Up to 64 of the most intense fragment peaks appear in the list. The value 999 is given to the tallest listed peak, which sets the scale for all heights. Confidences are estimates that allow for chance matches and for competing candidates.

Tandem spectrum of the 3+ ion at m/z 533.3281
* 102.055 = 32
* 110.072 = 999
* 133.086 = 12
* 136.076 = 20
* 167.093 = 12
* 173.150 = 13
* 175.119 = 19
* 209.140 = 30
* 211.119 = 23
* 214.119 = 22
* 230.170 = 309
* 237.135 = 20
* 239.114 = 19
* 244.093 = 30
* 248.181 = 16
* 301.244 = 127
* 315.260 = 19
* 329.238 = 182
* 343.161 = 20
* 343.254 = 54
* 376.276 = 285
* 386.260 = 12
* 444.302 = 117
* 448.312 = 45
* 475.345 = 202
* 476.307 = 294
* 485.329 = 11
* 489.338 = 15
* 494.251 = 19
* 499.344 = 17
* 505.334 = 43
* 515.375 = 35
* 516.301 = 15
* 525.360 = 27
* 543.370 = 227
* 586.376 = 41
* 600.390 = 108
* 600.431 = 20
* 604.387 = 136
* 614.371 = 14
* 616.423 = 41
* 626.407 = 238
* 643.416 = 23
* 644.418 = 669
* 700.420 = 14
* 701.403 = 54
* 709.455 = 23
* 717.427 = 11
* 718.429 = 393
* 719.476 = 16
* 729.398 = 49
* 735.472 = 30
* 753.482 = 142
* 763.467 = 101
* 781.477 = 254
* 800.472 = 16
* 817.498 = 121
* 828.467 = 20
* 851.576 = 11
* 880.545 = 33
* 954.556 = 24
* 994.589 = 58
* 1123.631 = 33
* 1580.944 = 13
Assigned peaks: 376.276: y1 +K(+229.16) | 475.345: y2 +V | 604.387: y3 +E | 718.429: y4 +N | 817.498: y5 +V | 954.556: y6 +H | 343.254: b1 +(+229.16)-L | 444.302: b2 +T | 543.370: b3 +V | 644.418: b4 +T | 781.477: b5 +H | 880.545: b6 +V | 994.589: b7 +N | 1123.631: b8 +E | 586.376: y3-H2O | 700.420: y4-H2O | 701.403: y4-NH3 | 800.472: y5-NH3 | 525.360: b3-H2O | 626.407: b4-H2O | 763.467: b5-H2O | 315.260: a1 | 515.375: a3 | 616.423: a4 | 753.482: a5 | 209.140: internal HV-CO | 211.119: internal TH-CO | 214.119: internal VN | 237.135: internal HV | 239.114: internal TH | 244.093: internal NE | 343.161: internal VNE | 102.055: immonium E | 110.072: immonium H | 230.170: intact tag
Proposed peptide: (+229.16)-LTVTHVNEVK(+229.16)
Chance of being right: 0.99
PTMs: a TMT 6/10/11-plex tag on the N-terminus and a TMT 6/10/11-plex tag on K10 | Chemical formula: C66[13C]8H126N16[15N]2O20 | Matched intensity: 80% | Backbone bonds with an ion: 9 of 9 | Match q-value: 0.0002 | Measured neutral mass: 1596.962 Da | Residues whose order the peaks leave open: none

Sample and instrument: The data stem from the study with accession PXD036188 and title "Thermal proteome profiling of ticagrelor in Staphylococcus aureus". Source organism: Staphylococcus aureus. enzyme=trypsin. The peptides were measured on Q Exactive.